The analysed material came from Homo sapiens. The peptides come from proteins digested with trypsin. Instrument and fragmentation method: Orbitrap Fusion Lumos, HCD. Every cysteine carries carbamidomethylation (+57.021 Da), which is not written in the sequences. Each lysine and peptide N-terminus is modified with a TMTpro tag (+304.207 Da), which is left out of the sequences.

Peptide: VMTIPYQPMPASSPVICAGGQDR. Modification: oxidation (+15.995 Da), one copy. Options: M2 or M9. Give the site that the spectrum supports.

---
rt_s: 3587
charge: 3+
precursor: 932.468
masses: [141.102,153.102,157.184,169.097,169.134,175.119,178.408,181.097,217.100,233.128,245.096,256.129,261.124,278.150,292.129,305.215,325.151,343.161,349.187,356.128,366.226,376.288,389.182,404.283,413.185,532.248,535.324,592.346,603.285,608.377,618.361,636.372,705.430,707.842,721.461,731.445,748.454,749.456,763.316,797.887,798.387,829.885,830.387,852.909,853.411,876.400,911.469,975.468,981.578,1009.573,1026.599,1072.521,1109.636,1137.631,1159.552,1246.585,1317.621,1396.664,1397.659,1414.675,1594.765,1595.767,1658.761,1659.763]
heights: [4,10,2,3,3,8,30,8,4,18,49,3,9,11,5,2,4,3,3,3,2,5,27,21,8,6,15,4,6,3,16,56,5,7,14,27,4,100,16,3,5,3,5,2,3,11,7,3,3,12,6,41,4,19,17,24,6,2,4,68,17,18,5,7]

The site is M9: VMTIPYQPM(ox)PASSPVICAGGQDR. Take b3 at 636.372, b4 at 749.456 and b7 at 1137.631: this evidence fits M9 and not M2.

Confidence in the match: 99%
Labelled peaks:
y1: 175.119
y5: 532.248
y6: 603.285
y7: 763.316
y8: 876.400
y9: 975.468
y10: 1072.521
y11: 1159.552
y12: 1246.585
y13: 1317.621
y14: 1414.675
y14(2+): 707.842
y16: 1658.761
y16(2+): 829.885
b1: 404.283
b2: 535.324
b3: 636.372
b4: 749.456
b6: 1009.573
b7: 1137.631
y14-H2O: 1396.664
y14-NH3: 1397.659
y16-CH4SO: 1594.765
y16-CH4SO(2+): 797.887
b3-H2O: 618.361
b4-H2O: 731.445
a1: 376.288
a3: 608.377
a4: 721.461
a6: 981.578
a7: 1109.636
int. PA-CO: 141.102
int. PA: 169.097
int. PM(ox)-CO: 217.100
int. PY-CO: 233.128
int. PM(ox): 245.096
int. PAS: 256.129
int. PY: 261.124
int. YQ: 292.129
int. PASS: 343.161
int. PYQ: 389.182
int. PM(ox)PA: 413.185
whole tag: 305.215
y16-CH4SO(2+) M+1: 798.387
y16(2+) M+1: 830.387
y16-CH4SO M+1: 1595.767
y16 M+1: 1659.763